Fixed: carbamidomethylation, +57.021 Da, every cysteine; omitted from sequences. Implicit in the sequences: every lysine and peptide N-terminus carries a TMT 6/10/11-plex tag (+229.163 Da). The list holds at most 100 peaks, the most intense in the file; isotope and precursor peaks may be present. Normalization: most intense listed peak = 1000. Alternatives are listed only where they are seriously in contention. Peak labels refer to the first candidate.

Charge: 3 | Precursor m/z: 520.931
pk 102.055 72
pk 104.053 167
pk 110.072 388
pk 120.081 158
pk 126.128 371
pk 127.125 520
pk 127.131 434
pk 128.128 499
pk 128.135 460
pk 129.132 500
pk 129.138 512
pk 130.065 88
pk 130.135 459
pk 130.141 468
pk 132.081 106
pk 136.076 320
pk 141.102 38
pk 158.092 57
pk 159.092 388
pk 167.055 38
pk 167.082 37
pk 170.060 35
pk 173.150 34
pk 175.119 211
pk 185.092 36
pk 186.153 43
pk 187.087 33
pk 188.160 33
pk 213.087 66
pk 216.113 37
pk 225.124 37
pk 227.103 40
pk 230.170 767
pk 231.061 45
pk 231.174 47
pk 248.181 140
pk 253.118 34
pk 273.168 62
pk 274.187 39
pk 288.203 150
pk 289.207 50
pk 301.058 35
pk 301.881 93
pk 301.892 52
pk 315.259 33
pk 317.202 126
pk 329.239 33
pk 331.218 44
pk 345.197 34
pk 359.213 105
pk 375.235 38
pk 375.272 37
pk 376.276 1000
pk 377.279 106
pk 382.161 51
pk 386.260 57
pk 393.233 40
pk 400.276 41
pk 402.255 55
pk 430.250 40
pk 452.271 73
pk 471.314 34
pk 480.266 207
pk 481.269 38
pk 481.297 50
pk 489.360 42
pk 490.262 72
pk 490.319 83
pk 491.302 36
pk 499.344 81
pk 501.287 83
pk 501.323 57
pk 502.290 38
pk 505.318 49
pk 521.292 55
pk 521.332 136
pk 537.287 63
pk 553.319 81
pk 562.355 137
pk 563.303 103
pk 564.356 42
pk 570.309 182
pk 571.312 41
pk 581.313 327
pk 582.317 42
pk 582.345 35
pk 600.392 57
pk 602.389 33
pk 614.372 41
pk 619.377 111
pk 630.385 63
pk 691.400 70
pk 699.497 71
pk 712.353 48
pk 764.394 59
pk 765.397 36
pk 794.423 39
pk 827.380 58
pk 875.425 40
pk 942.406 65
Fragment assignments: y1 at 376.276 | y2 at 562.355 | y3 at 619.377 | b1 at 317.202 | b2 at 480.266 | b3 at 581.313 | b4 at 712.353 | b5 at 827.380 | b6 at 942.406 | y2-NH3++ at 273.168 | b3-H2O at 563.303 | a2 at 452.271 | a3 at 553.319 | Imm-M at 104.053 | Imm-Y at 136.076 | Imm-W at 159.092 | whole tag at 230.170 | reporter at 126.128 | reporter at 127.125 | reporter at 127.131 | reporter at 128.128 | reporter at 128.135 | reporter at 129.132 | reporter at 129.138 | reporter at 130.135 | reporter at 130.141 | whole tag M+1 at 231.174 | y1 M+1 at 377.279 | b2 M+1 at 481.269 | b3 M+1 at 582.317
Ranked matches: {"SYTMDDGWK": "99%"}
Modified residues: only the fixed ones | Protein's organism: Mus musculus

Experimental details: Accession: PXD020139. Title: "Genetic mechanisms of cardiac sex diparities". Source organism: Mus musculus. Experimental condition: material: heart; mixed conditions: sexes and strains or genotypes in one TMT set; fraction: 3. Cleavage enzyme: trypsin. Instrument used: Q Exactive HF. Fragmentation used: HCD.